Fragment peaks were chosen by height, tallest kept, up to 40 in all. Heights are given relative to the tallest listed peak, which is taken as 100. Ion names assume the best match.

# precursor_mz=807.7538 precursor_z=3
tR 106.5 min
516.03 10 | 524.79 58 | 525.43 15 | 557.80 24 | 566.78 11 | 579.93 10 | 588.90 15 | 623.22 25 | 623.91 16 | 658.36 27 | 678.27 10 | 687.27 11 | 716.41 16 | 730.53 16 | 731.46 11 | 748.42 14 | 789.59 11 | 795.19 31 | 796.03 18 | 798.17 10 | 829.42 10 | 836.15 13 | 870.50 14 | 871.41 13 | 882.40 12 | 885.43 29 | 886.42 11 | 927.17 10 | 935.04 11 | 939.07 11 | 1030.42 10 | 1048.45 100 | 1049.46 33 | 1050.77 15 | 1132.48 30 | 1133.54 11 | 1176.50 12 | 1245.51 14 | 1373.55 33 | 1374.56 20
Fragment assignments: 1048.45 is y10, 524.79 is y10^2+, 1373.55 is b12, 1049.46 is y10 M+1, 1132.48 is b10, 658.36 is b6, 623.22 is b11^2+, 1374.56 is b12 M+1, 588.90 is y11^2+, 1050.77 is b20^2+, 1245.51 is b11, 1176.50 is y11, 882.40 is y16^2+, 939.07 is y17^2+, 1133.54 is b10 M+1, 687.27 is b12^2+, 579.93 is y11-H2O^2+, 1030.42 is y10-H2O, 678.27 is y6
Interpretation: YGPVQLPYTILQPSGEDGLAFR
Estimated probability: 0.90
Also possible: none found
Modifications: none | Error: +0.8 ppm | Explained intensity: 59% | Backbone bonds with an ion: 7 of 21 | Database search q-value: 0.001 | Precursor neutral mass: 2420.240 Da

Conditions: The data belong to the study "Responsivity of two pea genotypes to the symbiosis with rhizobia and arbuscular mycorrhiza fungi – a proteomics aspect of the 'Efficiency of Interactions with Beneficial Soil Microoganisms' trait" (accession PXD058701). Sample organism: Lathyrus oleraceus. Protease for the digest: trypsin. Setup: LTQ Orbitrap, CID. Expect fragment mass errors of up to 0.5 m/z.